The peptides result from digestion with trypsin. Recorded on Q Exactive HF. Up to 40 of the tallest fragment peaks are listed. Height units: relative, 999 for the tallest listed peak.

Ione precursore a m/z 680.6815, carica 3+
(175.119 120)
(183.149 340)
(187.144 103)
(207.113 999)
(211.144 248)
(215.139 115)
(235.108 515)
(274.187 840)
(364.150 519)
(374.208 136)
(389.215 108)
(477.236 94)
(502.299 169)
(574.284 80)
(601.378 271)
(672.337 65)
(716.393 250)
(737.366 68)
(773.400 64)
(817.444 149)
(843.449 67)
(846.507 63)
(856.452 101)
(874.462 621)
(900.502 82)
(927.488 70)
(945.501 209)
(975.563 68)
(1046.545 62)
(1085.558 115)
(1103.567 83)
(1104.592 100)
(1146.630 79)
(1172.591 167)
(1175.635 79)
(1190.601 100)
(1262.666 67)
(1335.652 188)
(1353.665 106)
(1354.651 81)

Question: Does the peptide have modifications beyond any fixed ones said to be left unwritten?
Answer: No reportable modification.

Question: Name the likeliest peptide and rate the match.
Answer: SFELPIYSGTAGTDVIDVR
Match probability: 99%

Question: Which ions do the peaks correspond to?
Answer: 175.119 = y1 | 183.149 = internal LP-CO | 207.113 = a2 | 211.144 = internal LP | 235.108 = b2 | 274.187 = y2 | 364.150 = b3 | 374.208 = internal PIY | 389.215 = y3 | 477.236 = b4 | 502.299 = y4 | 574.284 = b5 | 716.393 = y6 | 773.400 = y15-H2O(2+) | 817.444 = y7 | 856.452 = y8-H2O | 874.462 = y8 | 927.488 = y9-H2O | 945.501 = y9 | 1046.545 = y10 | 1085.558 = y11-H2O | 1103.567 = y11 | 1172.591 = y12-H2O | 1190.601 = y12 | 1335.652 = y13-H2O | 1353.665 = y13

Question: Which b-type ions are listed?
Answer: b2, b3, b4 and b5.

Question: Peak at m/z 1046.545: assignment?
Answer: The ion observed at m/z 1046.545 is y10. It represents the last 10 residues (TAGTDVIDVR), charge 1+.